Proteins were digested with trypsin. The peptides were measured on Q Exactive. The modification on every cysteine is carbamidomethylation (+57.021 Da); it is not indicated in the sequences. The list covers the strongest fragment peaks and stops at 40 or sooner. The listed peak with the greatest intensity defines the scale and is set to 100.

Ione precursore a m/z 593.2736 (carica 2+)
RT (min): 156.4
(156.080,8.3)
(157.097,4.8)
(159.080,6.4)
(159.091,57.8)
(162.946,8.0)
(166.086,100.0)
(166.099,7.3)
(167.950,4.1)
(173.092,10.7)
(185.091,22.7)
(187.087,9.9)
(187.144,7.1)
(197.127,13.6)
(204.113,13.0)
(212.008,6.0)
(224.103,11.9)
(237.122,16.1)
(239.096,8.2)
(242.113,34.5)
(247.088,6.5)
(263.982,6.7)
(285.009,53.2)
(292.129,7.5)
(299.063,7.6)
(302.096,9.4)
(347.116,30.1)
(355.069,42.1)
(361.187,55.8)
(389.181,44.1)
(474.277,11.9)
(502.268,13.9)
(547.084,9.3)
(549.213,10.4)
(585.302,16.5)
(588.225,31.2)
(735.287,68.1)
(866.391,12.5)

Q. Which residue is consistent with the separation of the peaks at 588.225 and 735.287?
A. gap=147.062; residue=phenylalanine (F); residue mass=147.068

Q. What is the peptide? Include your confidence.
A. WCPSGFLTAF
ID confidence: very high, 99%

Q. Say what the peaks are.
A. 159.091 -> W immonium, 166.086 -> y1, 224.103 -> int. PSG-18, 237.122 -> y2, 242.113 -> int. PSG, 292.129 -> int. SGF, 347.116 -> b2, 389.181 -> int. PSGF, 502.268 -> int. PSGFL, 588.225 -> b5, 735.287 -> b6